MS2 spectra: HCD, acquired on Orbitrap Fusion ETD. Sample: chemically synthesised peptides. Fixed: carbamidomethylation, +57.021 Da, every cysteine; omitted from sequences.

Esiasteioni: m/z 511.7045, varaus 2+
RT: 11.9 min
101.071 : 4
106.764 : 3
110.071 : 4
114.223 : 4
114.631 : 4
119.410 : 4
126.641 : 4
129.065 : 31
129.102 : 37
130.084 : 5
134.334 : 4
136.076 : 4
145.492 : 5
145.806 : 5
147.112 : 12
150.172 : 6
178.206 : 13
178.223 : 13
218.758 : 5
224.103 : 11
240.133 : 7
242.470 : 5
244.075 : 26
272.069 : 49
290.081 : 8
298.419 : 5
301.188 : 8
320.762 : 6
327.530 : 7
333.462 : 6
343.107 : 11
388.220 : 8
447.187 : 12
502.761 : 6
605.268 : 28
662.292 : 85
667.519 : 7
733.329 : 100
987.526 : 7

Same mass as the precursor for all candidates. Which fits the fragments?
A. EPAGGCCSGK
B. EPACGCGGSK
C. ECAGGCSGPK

ECAGGCSGPK (C). How many b and y ions match? 2 for A, 2 for B and 8 for C.

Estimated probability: 99%
Assignments: 101.071 int. AG-CO, 129.065 int. AG, 129.102 y1-H2O+, 130.084 y1-NH3+, 147.112 y1+, 272.069 b2-H2O+, 290.081 b2+, 301.188 y3+, 343.107 b3-H2O+, 388.220 y4+, 447.187 y9++, 605.268 y6+, 662.292 y7+, 733.329 y8+